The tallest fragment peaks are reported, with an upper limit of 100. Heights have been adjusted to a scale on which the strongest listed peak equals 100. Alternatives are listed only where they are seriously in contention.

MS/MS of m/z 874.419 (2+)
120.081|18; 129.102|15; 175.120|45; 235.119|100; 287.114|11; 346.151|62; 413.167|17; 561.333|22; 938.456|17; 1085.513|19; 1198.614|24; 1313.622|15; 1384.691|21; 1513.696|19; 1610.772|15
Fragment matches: {"y_1+": 175.120, "y_5+": 561.333, "y_8+": 938.456, "y_9+": 1085.513, "y_10+": 1198.614, "y_11+": 1313.622, "y_12+": 1384.691, "y_13+": 1513.696, "y_14+": 1610.772, "b_2+": 235.119, "b_3-H2O+": 346.151, "int PEAD": 413.167, "imm(F)": 120.081}
ID: HPEADIFFDDVTVSR
How sure: 0.70
Close rivals: HPEADLFFDDVTVSR (0.30)
Mass alone cannot separate the I and L versions.

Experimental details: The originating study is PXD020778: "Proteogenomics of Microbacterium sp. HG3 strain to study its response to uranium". Source organism: Microbacterium sp. The sample: strain: HG3. Protease for the digest: trypsin. Data acquired on Q Exactive HF.